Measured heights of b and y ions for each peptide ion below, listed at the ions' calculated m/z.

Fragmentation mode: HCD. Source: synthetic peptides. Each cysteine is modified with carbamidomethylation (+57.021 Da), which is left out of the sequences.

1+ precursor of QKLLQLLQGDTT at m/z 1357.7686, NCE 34
    257.161/295 b2
    370.245/999 b3
    483.329/704 b4
    521.220/269 y5
    611.388/512 b5
    634.304/179 y6
    724.472/563 b6
    747.388/115 y7
    837.556/500 b7
    875.447/77 y8
    965.614/205 b8
    1137.663/115 b10
    1238.710/77 b11

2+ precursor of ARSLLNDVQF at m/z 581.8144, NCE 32
    166.086/120 y1
    294.145/70 y2
    328.198/10 b6^2+
    385.711/80 b7^2+
    428.262/50 b4
    541.346/110 b5
    655.389/70 b6
    770.416/999 b7
    869.484/290 b8
    997.543/100 b9

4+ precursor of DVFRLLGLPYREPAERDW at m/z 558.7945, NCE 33
    205.097/50 y1
    215.103/50 b2
    259.640/10 b4^2+
    401.235/20 b7^2+
    440.211/230 y10^3+
    476.225/10 y3
    518.272/50 b4
    529.754/10 y8^2+
    611.286/90 y9^2+
    624.336/20 y15^3+
    631.356/70 b5
    659.812/999 y10^2+
    673.358/549 y16^3+
    744.440/20 b6
    744.865/190 y12^2+
    773.358/20 y6
    801.462/240 b7
    914.546/50 b8

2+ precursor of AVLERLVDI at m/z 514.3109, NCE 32
    132.102/180 y1
    171.113/220 b2
    247.129/210 y2
    284.197/60 b3
    569.341/50 b5
    615.382/50 y5
    682.425/130 b6
    744.425/330 y6
    781.493/190 b7
    857.509/999 y7
    896.520/170 b8

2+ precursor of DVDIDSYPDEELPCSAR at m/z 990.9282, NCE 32
    175.119/40 y1
    215.103/170 b2
    246.156/20 y2
    330.130/410 b3
    333.188/20 y3
    443.214/70 b4
    558.241/30 b5
    587.264/30 y10^2+
    590.271/410 y5
    645.273/40 b6
    668.796/10 y11^2+
    703.356/130 y6
    808.336/10 b7
    832.398/70 y7
    961.441/170 y8
    1076.468/50 y9
    1173.521/999 y10
    1336.584/80 y11
    1423.616/110 y12
    1538.643/110 y13

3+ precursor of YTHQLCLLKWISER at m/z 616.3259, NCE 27
    175.119/333 y1
    504.278/666 y4
    690.357/999 y5
    723.400/666 y11^2+
    791.930/999 y12^2+
    818.452/333 y6

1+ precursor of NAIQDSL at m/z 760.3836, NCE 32
    132.102/50 y1
    186.087/699 b2
    219.134/180 y2
    299.171/999 b3
    462.219/200 y4
    575.304/50 y5

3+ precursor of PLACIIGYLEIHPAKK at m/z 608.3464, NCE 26
    147.113/110 y1
    211.144/280 b2
    275.208/20 y2
    282.181/150 b3
    290.682/50 y5^2+
    346.245/20 y3
    347.224/60 y6^2+
    411.745/50 y7^2+
    442.212/100 b4
    443.298/270 y4
    468.287/90 y8^2+
    549.819/50 y9^2+
    555.296/160 b5
    578.330/220 y10^2+
    580.357/190 y5
    634.872/200 y11^2+
    668.380/100 b6
    690.871/100 b12^2+
    691.414/150 y12^2+
    693.441/100 y6
    725.401/170 b7
    771.429/250 y13^2+
    806.948/999 y14^2+
    822.483/250 y7
    838.963/110 b15^2+
    863.490/240 y15^2+
    888.465/140 b8
    935.567/140 y8
    1001.549/50 b9
    1098.631/20 y9
    1130.591/80 b10
    1155.652/150 y10
    1243.676/40 b11
    1268.736/60 y11

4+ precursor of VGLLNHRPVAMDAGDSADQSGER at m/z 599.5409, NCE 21
    175.119/53 y1
    288.640/131 y5^2+
    346.154/263 y6^2+
    361.183/421 y3
    381.672/105 y7^2+
    425.188/158 y8^2+
    448.215/815 y4
    458.915/26 b13^3+
    477.922/53 b14^3+
    482.702/26 y9^2+
    516.265/158 b15^3+
    545.275/210 b16^3+
    568.954/53 b17^3+
    576.274/579 y5
    607.297/184 b18^3+
    652.351/237 b12^2+
    678.994/158 b20^3+
    687.869/315 b13^2+
    691.301/999 y6
    716.380/394 b14^2+
    762.338/210 y7
    773.893/973 b15^2+
    817.409/683 b16^2+
    849.370/79 y8
    852.928/394 b17^2+
    910.441/210 b18^2+

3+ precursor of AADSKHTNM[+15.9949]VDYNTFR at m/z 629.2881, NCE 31
    143.081/280 b2
    175.119/90 y1
    258.108/90 b3
    322.187/50 y2
    345.140/20 b4
    413.196/110 b8^2+
    423.235/90 y3
    486.714/180 b9^2+
    536.248/20 b10^2+
    537.278/220 y4
    593.761/120 b11^2+
    700.341/589 y5
    707.314/170 y11^2+
    711.342/50 b7
    771.362/70 y12^2+
    814.878/180 y13^2+
    815.368/999 y6
    825.385/90 b8
    872.391/460 y14^2+
    907.910/100 y15^2+
    914.437/300 y7
    1061.472/80 y8
    1175.515/50 y9
    1276.563/20 y10
    1413.622/20 y11

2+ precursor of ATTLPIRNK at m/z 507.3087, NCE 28
    147.113/70 y1
    173.092/70 b2
    274.140/80 b3
    314.200/110 y5^2+
    370.742/60 y6^2+
    387.224/20 b4
    421.266/90 y7^2+
    471.790/70 y8^2+
    627.394/999 y5
    740.478/140 y6
    841.525/180 y7

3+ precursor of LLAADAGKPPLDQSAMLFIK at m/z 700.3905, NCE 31
    147.113/120 y1
    227.175/919 b2
    260.197/120 y2
    298.213/340 b3
    369.250/20 b4
    407.265/100 y3
    484.277/20 b5
    520.349/50 y4
    631.844/60 y11^2+
    651.390/50 y5
    680.371/879 y12^2+
    722.427/40 y6
    744.418/60 y13^2+
    772.929/110 y14^2+
    808.447/150 y15^2+
    809.459/120 y7
    865.961/100 y16^2+
    901.479/120 y17^2+
    936.998/310 y18^2+
    1052.544/70 y9
    1165.629/30 y10
    1262.681/140 y11
    1359.734/999 y12

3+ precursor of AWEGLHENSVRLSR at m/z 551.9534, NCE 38
    175.119/400 y1
    258.124/430 b2
    262.151/70 y2
    359.222/20 y6^2+
    375.235/100 y3
    387.166/20 b3
    416.243/160 y7^2+
    444.188/30 b4
    480.765/280 y8^2+
    549.294/619 y9^2+
    605.836/150 y10^2+
    634.347/999 y11^2+
    696.855/10 b12^2+
    698.868/999 y12^2+
    717.437/20 y6
    791.908/40 y13^2+
    831.480/60 y7
    960.522/50 y8

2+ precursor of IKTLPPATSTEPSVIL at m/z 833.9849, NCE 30
    132.102/150 y1
    242.186/70 b2
    245.186/749 y2
    343.234/70 b3
    505.798/40 b10^2+
    528.339/529 y5
    553.371/709 b5
    570.319/410 b11^2+
    618.845/110 b12^2+
    650.424/70 b6
    662.361/180 b13^2+
    711.896/210 b14^2+
    721.461/120 b7
    768.438/180 b15^2+
    822.508/230 b8
    909.540/130 b9
    1010.588/200 b10
    1114.599/130 y11
    1139.631/999 b11
    1323.715/140 b13
    1324.736/110 y13
    1422.784/450 b14